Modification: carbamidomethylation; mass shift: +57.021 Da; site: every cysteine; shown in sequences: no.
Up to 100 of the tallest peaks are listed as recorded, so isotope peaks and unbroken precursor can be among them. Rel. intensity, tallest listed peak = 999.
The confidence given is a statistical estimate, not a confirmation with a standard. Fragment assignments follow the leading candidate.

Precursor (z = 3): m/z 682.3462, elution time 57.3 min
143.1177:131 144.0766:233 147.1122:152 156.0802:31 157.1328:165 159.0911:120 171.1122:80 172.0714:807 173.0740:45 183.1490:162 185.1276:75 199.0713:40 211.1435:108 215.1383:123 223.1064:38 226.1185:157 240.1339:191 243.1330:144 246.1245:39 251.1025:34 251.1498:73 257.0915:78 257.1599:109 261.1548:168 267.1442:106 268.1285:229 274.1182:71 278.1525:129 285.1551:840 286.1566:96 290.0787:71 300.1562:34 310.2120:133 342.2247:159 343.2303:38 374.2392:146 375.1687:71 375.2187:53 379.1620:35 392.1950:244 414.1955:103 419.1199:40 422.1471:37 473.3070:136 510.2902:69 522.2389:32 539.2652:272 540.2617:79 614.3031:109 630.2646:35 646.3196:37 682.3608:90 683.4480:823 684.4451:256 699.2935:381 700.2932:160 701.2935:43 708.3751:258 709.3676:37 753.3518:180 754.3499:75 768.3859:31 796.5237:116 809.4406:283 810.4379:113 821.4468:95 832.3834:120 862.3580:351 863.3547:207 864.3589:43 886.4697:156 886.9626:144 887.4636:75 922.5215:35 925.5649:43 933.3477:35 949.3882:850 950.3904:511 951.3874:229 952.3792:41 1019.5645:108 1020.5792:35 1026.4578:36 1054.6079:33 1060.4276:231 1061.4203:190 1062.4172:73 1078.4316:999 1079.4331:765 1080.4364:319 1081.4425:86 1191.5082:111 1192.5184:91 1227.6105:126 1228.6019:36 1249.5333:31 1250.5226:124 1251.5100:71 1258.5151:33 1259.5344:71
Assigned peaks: [(147.11, "y1 +K"), (375.22, "y3 +VE"), (809.44, "y7"), (922.52, "y8 +I"), (1019.56, "y9 +P"), (510.29, "y9 2+"), (886.47, "y17 2+"), (274.12, "b2 +WS"), (1026.46, "b10"), (246.12, "a2"), (159.09, "imm W"), (810.44, "y7 isotope")]
Best match: WSPPKNDGGSPITGYIVEK
Confidence in the match: fairly high
Elemental formula: C93H141N23O29
Monoisotopic mass: 2044.0266 Da
Bonds covered: 6 of 18
Neutral mass: 2044.017 Da
Stretches of unproven order: W1-S2, P3-S10, T13-I16, V17-E18
Further peaks fit a co-eluting peptide: NGLESYCFNMK (2+, m/z 681.79): b2 172.07, y2 278.15, b3 285.16, y3 392.20, b4 414.20, y4 539.27, y5 699.29, y6 862.36, y7 949.39, y8 1078.43, y9 1191.51

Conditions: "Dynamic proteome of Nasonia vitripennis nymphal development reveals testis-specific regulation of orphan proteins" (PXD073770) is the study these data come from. The biological source of the sample is Nasonia vitripennis. The sample was digested using trypsin. The data come from Q Exactive HF.